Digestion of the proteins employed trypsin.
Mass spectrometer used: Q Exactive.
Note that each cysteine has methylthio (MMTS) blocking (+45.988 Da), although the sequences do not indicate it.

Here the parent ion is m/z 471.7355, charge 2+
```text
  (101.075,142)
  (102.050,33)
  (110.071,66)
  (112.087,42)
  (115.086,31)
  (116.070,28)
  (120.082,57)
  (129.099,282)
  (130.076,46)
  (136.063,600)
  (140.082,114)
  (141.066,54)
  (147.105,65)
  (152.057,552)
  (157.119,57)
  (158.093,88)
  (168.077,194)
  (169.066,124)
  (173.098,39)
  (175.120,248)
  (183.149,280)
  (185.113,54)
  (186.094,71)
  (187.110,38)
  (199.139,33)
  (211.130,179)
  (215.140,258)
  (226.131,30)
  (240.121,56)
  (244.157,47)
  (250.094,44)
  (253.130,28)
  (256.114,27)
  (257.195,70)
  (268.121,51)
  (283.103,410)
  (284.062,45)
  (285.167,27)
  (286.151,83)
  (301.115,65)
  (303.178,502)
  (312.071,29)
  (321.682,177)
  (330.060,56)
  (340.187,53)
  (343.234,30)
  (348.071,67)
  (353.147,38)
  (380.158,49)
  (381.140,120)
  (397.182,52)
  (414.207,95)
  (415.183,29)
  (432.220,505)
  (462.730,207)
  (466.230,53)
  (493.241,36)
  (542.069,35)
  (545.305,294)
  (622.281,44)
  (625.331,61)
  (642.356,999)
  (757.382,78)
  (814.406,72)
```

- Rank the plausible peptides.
  1. QGDPIEQR - firm, 99%

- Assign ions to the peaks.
  175.120 -> y_1 | 303.178 -> y_2 | 432.220 -> y_3 | 545.305 -> y_4 | 642.356 -> y_5 | 321.682 -> y_5^2+ | 757.382 -> y_6 | 814.406 -> y_7 | 301.115 -> b_3 | 285.167 -> y_2-H2O | 286.151 -> y_2-NH3 | 414.207 -> y_3-H2O | 625.331 -> y_5-NH3 | 168.077 -> b_2-H2O | 283.103 -> b_3-H2O | 380.158 -> b_4-H2O | 381.140 -> b_4-NH3 | 493.241 -> b_5-H2O | 622.281 -> b_6-H2O | 158.093 -> a_2 | 462.730 -> p-H2O^2+ | 340.187 -> int PIE | 112.087 -> immonium R-NH3

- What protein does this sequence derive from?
  Heat shock 70 kDa protein (LOC102600791, M1D3P9), residues 685 to 692 (other genes whose proteins hold it: 3).

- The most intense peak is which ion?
  m/z 642.356 is labelled y_5, which refers to the last 5 residues (PIEQR), charge 1+.

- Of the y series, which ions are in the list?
  y1, y2, y3, y4, y5, y6 and y7.

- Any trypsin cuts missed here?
  The peptide contains none.